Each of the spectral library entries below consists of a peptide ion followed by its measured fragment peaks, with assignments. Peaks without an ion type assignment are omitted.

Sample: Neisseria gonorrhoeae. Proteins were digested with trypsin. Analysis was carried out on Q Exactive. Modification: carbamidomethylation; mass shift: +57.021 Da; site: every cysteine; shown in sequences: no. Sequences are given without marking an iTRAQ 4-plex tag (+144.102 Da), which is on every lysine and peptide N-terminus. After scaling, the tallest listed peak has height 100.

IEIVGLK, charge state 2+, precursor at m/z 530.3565
291.215 [100%] [y1+]
461.321 [52%] [y3+]
145.109 [45%] [cleaved tag]
1059.706 [45%] [p+]
560.390 [39%] [y4+]
404.300 [34%] [y2+]
387.236 [27%] [b2+]
802.516 [24%] [y6+]
500.321 [19%] [b3+]
673.471 [17%] [y5+]
230.199 [10%] [a1+]
258.194 [9%] [b1+]
784.505 [7%] [y6-H2O+]
656.416 [6%] [b5+]
599.393 [6%] [b4+]
359.244 [4%] [a2+]
Assignment confidence: secure, 99%

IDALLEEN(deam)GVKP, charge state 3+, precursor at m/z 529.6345
444.258 [100%] [b3+]
557.342 [90%] [b4+]
373.221 [39%] [b2+]
388.268 [38%] [y2+]
145.109 [26%] [cleaved tag]
670.426 [21%] [b5+]
429.295 [18%] [int GVK]
659.383 [13%] [y5+]
799.468 [11%] [b6+]
416.263 [10%] [a3+]
258.194 [5%] [b1+]
230.199 [5%] [a1+]
788.427 [3%] [y6+]
370.256 [3%] [y2-H2O+]
243.133 [3%] [int LE]
Assignment confidence: secure, 99%

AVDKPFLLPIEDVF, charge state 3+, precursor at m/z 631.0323
1059.645 [100%] [b7+]
1172.728 [77%] [b8+]
946.559 [66%] [b6+]
1031.649 [54%] [a7+]
918.560 [35%] [a6+]
702.439 [28%] [b4+]
455.214 [22%] [int PIED]
120.081 [20%] [immonium F]
1144.728 [16%] [a8+]
183.149 [15%] [int LP-CO]
430.242 [13%] [b3+]
166.086 [12%] [y1+]
211.144 [8%] [int LP]
340.185 [5%] [int PIE]
1626.924 [5%] [b12+]
1269.776 [4%] [b9+]
799.487 [4%] [b5+]
1382.861 [4%] [b10+]
216.146 [3%] [b1+]
674.445 [3%] [a4+]
145.108 [3%] [cleaved tag]
358.161 [2%] [int IED]
188.151 [2%] [a1+]
358.211 [2%] [int PFL]
245.076 [2%] [int ED]
227.065 [2%] [int ED-H2O]
315.215 [1%] [b2+]
771.495 [1%] [a5+]
245.128 [1%] [int PF]
Assignment confidence: secure, 99%

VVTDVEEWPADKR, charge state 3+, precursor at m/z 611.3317
730.434 [100%] [y5+]
447.316 [95%] [y2+]
559.322 [81%] [b4+]
159.092 [48%] [immonium W]
145.109 [37%] [cleaved tag]
916.493 [34%] [p++]
658.392 [24%] [b5+]
787.430 [22%] [b6+]
244.178 [17%] [b1+]
175.119 [16%] [y1+]
216.183 [12%] [a1+]
916.514 [11%] [y6+]
713.407 [11%] [y5-NH3+]
343.248 [11%] [b2+]
899.479 [11%] [y6-NH3+]
1045.553 [10%] [y7+]
217.082 [9%] [int TD]
1273.674 [8%] [y9+]
1489.749 [8%] [y11+]
1588.818 [8%] [y12+]
633.385 [8%] [y4+]
1174.597 [7%] [y8+]
541.311 [7%] [b4-H2O+]
316.150 [6%] [int VTD]
444.296 [6%] [b3+]
229.118 [6%] [int VE]
430.292 [6%] [y2-NH3+]
Assignment confidence: secure, 99%